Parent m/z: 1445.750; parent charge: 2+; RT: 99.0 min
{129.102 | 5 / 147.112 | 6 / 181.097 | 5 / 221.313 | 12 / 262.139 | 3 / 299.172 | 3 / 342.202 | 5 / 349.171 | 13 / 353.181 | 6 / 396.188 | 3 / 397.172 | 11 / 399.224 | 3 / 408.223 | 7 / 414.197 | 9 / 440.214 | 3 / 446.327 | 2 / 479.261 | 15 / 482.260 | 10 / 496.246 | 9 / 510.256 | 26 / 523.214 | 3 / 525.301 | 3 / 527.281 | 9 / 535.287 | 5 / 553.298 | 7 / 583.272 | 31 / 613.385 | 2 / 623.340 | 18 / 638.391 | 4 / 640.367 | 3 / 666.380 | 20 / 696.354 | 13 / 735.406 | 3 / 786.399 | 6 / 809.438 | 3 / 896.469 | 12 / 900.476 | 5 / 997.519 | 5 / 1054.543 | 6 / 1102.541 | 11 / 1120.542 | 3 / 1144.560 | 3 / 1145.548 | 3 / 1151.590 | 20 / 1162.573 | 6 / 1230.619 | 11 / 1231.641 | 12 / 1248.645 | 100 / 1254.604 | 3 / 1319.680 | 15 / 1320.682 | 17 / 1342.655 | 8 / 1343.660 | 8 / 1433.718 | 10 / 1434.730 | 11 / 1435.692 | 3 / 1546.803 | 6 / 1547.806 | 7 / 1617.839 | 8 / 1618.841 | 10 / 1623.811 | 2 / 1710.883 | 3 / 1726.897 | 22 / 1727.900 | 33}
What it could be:
1. (-17.03)-QGIDILYSGSQKALNAPPGTSLISFSDK [99%]
Share of listed intensity explained: 65%
Cleavages seen: 21 of 27
Species: Homo sapiens
Order taken from the database: Q1-D4, S8-Q11
Peak labels: 147.112 is y1, 262.139 is y2, 349.171 is y3, 496.246 is y4, 583.272 is y5, 696.354 is y6, 809.438 is y7, 896.469 is y8, 997.519 is y9, 1054.543 is y10, 1151.590 is y11, 1248.645 is y12, 1319.680 is y13, 1433.718 is y14, 1546.803 is y15, 1617.839 is y16, 397.172 is b4, 510.256 is b5, 623.340 is b6, 786.399 is b7, 1145.548 is b11, 129.102 is y1-H2O, 1230.619 is y12-H2O, 482.260 is a5, 299.172 is internal ALN, 342.202 is internal IDI, 353.181 is internal PPGT, 399.224 is internal GIDI, 440.214 is internal PPGTS, 553.298 is internal PPGTSL, 1320.682 is y13 isotope, 1434.730 is y14 isotope, 1547.806 is y15 isotope, 1618.841 is y16 isotope

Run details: The analysed material came from Homo sapiens. Conditions of this sample: material: liver tissue; method: LC-MS/MS, Q Exactive HF. The proteins had been digested by trypsin. The method of fragmentation was HCD.